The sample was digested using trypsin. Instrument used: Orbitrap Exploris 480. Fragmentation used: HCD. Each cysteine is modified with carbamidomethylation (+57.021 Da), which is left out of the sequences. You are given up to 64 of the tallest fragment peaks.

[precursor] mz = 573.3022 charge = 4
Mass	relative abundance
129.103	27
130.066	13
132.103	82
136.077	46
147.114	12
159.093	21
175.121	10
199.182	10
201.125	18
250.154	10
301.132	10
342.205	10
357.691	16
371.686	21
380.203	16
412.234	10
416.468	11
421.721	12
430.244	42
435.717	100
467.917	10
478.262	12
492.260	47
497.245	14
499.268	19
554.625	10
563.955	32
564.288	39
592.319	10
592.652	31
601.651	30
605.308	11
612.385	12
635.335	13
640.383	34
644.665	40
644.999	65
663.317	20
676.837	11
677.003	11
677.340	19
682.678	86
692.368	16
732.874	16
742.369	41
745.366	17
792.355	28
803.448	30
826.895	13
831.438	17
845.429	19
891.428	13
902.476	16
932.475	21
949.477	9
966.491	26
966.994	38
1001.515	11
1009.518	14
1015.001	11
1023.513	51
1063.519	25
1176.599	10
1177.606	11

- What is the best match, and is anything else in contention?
  ADRVYHQLMGHRPQLENLL (confidence 99%)

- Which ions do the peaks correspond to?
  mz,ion
132.103,y1
605.308,b5
742.369,b6
371.686,b6 2+
435.717,b7 2+
492.260,b8 2+
732.874,b12 2+
845.429,b14 2+
563.955,b14 3+
601.651,b15 3+
966.491,b16 2+
644.665,b16 3+
1023.513,b17 2+
682.678,b17 3+
342.205,y3-NH3
1015.001,b17-NH3 2+
301.132,YH internal
136.077,imm. Y
564.288,b14 3+ isotope
644.999,b16 3+ isotope
966.994,b16 2+ isotope

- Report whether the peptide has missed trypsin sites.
  The peptide has 1, after R3.